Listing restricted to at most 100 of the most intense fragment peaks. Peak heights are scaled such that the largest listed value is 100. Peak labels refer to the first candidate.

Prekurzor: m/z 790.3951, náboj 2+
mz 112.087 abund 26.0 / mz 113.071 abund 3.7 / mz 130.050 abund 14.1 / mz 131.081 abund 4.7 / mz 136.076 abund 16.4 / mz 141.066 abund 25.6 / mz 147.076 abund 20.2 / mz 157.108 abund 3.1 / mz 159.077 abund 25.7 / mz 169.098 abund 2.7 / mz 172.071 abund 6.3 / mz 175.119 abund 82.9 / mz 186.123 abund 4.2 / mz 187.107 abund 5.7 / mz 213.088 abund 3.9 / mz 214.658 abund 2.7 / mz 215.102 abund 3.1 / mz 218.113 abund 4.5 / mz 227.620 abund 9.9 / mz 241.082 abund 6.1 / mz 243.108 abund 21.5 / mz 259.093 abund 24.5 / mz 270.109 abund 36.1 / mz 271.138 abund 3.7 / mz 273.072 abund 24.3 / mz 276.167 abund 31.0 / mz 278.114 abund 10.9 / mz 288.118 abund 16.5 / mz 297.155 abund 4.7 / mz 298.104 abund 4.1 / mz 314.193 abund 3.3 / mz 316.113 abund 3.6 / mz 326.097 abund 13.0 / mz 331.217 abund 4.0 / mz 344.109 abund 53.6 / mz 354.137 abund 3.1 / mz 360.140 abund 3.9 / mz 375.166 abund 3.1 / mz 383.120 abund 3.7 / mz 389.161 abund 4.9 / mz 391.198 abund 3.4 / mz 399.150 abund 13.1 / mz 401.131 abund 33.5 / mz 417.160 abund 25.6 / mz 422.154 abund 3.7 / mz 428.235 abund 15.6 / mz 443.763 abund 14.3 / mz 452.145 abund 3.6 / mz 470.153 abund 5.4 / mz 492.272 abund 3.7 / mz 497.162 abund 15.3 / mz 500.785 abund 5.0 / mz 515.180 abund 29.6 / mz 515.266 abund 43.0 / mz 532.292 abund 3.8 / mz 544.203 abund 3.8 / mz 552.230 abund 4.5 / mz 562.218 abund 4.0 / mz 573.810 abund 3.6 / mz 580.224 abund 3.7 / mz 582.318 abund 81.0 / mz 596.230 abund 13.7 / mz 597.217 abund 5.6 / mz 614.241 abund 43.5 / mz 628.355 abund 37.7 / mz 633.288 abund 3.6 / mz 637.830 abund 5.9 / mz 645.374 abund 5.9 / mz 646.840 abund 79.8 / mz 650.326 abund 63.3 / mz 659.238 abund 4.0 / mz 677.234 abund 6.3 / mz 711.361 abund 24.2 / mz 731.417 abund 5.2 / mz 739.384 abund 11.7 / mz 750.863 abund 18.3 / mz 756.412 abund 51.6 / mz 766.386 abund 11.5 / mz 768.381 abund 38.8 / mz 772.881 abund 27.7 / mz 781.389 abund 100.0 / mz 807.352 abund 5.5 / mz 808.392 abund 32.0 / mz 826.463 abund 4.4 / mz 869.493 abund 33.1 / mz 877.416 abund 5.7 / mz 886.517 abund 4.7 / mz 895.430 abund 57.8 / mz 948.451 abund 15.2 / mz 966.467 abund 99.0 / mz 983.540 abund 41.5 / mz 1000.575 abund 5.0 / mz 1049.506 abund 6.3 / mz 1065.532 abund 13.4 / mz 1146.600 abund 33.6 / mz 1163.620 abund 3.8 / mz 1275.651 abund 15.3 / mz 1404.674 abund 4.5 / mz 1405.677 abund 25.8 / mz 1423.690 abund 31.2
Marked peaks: {"112.087": "imm R-NH3", "131.081": "a2", "136.076": "imm Y", "141.066": "b2-H2O", "157.108": "y1-H2O", "159.077": "b2", "175.119": "y1", "241.082": "int EE-H2O", "259.093": "int EE", "270.109": "b3-H2O", "278.114": "int YN", "288.118": "b3", "314.193": "y2-NH3", "331.217": "y2", "360.140": "int TEE", "391.198": "int YNL", "399.150": "b4-H2O", "417.160": "b4", "422.154": "int EEY", "428.235": "y3-NH3", "443.763": "y7++", "492.272": "y8-NH3++", "500.785": "y8++", "515.266": "y4-NH3", "532.292": "y4", "552.230": "a5", "562.218": "b5-H2O", "573.810": "y9-NH3++", "580.224": "b5", "582.318": "y9++", "628.355": "y5-NH3", "637.830": "y10-H2O++", "645.374": "y5", "646.840": "y10++", "677.234": "b6-NH3", "711.361": "y11++", "756.412": "y6-NH3", "781.389": "precursor-H2O++", "807.352": "b7", "869.493": "y7-NH3", "886.517": "y7", "983.540": "y8-NH3", "1000.575": "y8", "1146.600": "y9-NH3", "1163.620": "y9", "1275.651": "y10-NH3", "1404.674": "y11-NH3", "1405.677": "b12"}
Best candidate: GTEEYNLQLSNRR, 0.99
Molecular formula: C65H106N22O24
Theoretical neutral mass: 1578.7750 Da
Explained intensity: 54%
Backbone bonds with an ion: 10 of 12
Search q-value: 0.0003
From protein: OmpA family protein (MXAN_5152, Q1D218)
Organism: Myxococcus xanthus
Measured neutral mass: 1578.776 Da
Order taken from the database: G1-T2, S10-N11

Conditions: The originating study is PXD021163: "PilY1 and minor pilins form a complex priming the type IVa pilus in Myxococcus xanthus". Organism of origin: Myxococcus xanthus DK 1622. Recorded for this sample: strain: DK1622 derivative. Protease: trypsin. The instrument in this experiment was Q Exactive.